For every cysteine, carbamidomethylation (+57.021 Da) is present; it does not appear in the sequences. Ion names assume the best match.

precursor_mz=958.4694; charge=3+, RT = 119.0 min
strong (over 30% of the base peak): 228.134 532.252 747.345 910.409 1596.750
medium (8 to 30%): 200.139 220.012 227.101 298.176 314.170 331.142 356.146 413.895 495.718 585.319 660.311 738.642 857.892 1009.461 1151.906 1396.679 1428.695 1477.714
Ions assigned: 532.252 = y(4) | 660.311 = y(5) | 747.345 = y(6) | 910.409 = y(7) | 1009.461 = y(8) | 1477.714 = y(12) | 228.134 = b(2) | 1396.679 = b(12) | 200.139 = a(2) | 227.101 = int(PE) | 356.146 = int(PEE)
Call: NLNIINTHAYNQPEELVYSQPEMR, 90%
PTMs: none | Order not fixed by the main ion series: N1-L2, N3-Q12, P13-L16, P21-R24

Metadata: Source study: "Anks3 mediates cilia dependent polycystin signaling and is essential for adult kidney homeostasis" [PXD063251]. Sampled organism(s): Mus musculus. Proteolytic enzyme: trypsin. Data acquired on Q Exactive Plus.